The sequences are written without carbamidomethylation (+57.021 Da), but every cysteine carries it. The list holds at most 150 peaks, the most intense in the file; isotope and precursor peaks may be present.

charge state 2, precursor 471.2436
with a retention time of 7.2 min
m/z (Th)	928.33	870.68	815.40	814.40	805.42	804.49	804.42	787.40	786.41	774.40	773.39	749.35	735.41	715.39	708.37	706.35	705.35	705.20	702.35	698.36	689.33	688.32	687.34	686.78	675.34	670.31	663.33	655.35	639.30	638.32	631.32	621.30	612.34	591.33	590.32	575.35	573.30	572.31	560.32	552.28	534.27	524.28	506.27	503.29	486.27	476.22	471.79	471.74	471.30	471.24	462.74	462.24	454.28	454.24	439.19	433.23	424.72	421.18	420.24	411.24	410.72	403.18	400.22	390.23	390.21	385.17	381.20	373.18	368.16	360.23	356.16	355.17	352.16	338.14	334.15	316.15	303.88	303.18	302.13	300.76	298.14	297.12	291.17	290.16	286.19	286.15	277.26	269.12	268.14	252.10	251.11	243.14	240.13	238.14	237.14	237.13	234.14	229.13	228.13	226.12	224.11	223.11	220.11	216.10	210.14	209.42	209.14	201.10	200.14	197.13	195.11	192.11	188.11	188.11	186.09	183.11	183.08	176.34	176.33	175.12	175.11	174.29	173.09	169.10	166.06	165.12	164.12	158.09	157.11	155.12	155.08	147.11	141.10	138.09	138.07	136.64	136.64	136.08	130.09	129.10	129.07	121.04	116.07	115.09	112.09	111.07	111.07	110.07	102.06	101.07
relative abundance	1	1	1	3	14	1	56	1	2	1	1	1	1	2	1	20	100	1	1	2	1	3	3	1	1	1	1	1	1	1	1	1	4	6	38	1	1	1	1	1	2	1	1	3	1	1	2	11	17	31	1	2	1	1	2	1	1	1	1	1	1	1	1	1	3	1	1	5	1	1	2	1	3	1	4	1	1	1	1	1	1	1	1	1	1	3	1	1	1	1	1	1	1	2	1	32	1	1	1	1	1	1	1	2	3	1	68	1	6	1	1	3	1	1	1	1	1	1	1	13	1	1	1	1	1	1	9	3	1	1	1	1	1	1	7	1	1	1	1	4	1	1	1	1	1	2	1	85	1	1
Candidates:
  HVDSLSQR - confident
PTMs: none; Mass error: +0.0 ppm; Intensity explained: 84%; Backbone bonds with an ion: 7 of 7; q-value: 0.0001; From protein: Septin-9 (SEPTIN9, Q9UHD8); Organism: Homo sapiens; Observed mass: 940.473 Da
Fragment annotation:
  175.12 y1
  303.18 y2
  390.21 y3
  503.29 y4
  590.32 y5
  705.35 y6
  804.42 y7
  237.13 b2
  352.16 b3
  439.19 b4
  552.28 b5
  639.30 b6
  157.11 y1-H2O
  158.09 y1-NH3
  286.15 y2-NH3
  373.18 y3-NH3
  486.27 y4-NH3
  243.14 y4-H2O^2
  572.31 y5-H2O
  573.30 y5-NH3
  687.34 y6-H2O
  688.32 y6-NH3
  786.41 y7-H2O
  787.40 y7-NH3
  334.15 b3-H2O
  421.18 b4-H2O
  534.27 b5-H2O
  621.30 b6-H2O
  749.35 b7-H2O
  209.14 a2
  524.28 a5
  462.24 parent-H2O^2
  471.24 parent^2
  216.10 int. SQ
  298.14 int. DSL-H2O
  302.13 int. VDS
  316.15 int. DSL
  403.18 int. DSLS
  101.07 imm(Q)
  110.07 imm(H)
  112.09 imm(R-NH3)
  111.07 imm(H) iso1
  210.14 a2 iso1
  238.14 b2 iso1
  462.74 parent-H2O^2 iso1
  471.74 parent^2 iso1
  591.33 y5 iso1
  689.33 y6-NH3 iso1
  706.35 y6 iso1
  805.42 y7 iso1

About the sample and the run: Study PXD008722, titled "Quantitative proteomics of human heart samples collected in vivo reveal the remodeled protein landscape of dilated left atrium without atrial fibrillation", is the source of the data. The analysed material came from Homo sapiens. Conditions of this sample: material: right atrium biopsy; clinical group: mitral valve regurgitation; fraction: 3. The enzyme used for digestion was trypsin. Precursors were fragmented using HCD; instrument: Q Exactive.